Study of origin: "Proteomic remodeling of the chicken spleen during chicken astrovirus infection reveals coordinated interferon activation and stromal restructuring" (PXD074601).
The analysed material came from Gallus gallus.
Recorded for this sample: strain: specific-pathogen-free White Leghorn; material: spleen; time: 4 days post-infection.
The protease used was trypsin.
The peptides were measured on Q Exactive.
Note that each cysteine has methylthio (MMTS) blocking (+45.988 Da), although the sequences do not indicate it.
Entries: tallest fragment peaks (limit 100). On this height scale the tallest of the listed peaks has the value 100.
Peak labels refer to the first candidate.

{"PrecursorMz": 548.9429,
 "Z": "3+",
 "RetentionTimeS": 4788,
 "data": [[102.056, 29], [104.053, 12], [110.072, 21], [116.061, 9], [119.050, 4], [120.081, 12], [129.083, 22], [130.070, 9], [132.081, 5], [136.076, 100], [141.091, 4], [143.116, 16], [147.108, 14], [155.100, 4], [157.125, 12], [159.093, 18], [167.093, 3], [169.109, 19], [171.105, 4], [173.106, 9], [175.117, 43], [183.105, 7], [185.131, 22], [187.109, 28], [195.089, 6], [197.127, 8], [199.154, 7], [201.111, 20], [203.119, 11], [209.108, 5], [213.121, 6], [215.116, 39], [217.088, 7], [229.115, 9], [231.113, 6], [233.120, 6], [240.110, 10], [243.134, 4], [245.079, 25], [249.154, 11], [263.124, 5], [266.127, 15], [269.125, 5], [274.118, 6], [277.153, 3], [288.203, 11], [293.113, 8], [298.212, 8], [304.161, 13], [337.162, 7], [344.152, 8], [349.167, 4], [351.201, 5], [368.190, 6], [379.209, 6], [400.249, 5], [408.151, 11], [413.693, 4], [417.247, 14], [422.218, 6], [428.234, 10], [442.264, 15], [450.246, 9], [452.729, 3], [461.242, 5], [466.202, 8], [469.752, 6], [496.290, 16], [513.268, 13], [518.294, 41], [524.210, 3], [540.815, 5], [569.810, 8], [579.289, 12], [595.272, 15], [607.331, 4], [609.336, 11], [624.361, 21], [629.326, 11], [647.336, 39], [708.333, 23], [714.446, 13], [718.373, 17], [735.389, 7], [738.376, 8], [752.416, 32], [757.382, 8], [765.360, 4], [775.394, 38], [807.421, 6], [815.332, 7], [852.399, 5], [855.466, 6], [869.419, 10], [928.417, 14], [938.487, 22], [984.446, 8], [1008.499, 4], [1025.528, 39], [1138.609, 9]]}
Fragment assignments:
- 102.056: imm. E
- 110.072: imm. H
- 136.076: imm. Y
- 159.093: imm. W
- 175.117: y1
- 187.109: a2
- 288.203: y2
- 337.162: int. QAH
- 461.242: y7-NH3++
- 469.752: y7++
- 513.268: y8++
- 569.810: y9++
- 607.331: y5-NH3
- 624.361: y5
- 735.389: y6-NH3
- 752.416: y6
- 938.487: y7
- 1008.499: y8-NH3
- 1025.528: y8
- 1138.609: y9
Match: VDEYLSWQQAHIR
Confidence in the match: 0.99
Molecular formula: C74H109N21O22
Calculated mass: 1643.8056 Da
Matched intensity: 33%
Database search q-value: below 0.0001
Organism: Gallus gallus
Measured neutral mass: 1643.807 Da
Order taken from the database: V1-Y4, Q9-H11
Looks chimeric with: IAGHAEEYGAETLER, charge 3, m/z 549.27; its peaks: y2 304.161, b4 379.209, y3 417.247, b5 450.246, y4 518.294, b6 579.289, y5 647.336, b7 708.333, y6 718.373, y7 775.394, b9 928.417